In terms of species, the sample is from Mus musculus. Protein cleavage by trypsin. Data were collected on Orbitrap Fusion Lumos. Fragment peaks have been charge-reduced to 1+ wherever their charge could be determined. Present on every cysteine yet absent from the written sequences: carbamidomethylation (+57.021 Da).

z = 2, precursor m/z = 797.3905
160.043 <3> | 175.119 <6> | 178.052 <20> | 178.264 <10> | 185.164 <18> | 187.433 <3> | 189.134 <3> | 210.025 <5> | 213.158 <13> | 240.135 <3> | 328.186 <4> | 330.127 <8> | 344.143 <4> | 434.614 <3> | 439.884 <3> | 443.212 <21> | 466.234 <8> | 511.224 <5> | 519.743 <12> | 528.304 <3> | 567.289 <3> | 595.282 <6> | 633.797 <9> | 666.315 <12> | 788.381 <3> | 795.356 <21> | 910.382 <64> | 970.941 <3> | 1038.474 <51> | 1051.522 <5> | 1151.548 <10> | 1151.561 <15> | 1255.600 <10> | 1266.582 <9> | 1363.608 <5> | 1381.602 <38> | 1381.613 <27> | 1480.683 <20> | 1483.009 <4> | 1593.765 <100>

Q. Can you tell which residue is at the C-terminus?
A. The residue is arginine (R).

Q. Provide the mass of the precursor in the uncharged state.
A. Using (m/z − 1.00728) × 2, the mass is 1592.766 Da.

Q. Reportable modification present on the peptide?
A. No reportable modification.

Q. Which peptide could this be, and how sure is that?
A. IVDDLKDEAEQYR, probability 99%

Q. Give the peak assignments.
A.
y1+	175.119
a2+	185.164
b2+	213.158
b3+	328.186
VDD internal	330.127
DDL internal	344.143
b4+	443.212
y3+	466.234
y8-NH3++	511.224
y8++	519.743
y4+	595.282
y10++	633.797
y5+	666.315
prec-H2O++	788.381
y6+	795.356
y7+	910.382
y8+	1038.474
y9+	1151.561
y10+	1266.582
y11-H2O+	1363.608
y11+	1381.613
y12+	1480.683
prec+	1593.765

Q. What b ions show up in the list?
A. b2, b3 and b4.

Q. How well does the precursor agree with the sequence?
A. The error is -1.1 ppm, given a calculated m/z of 797.3914.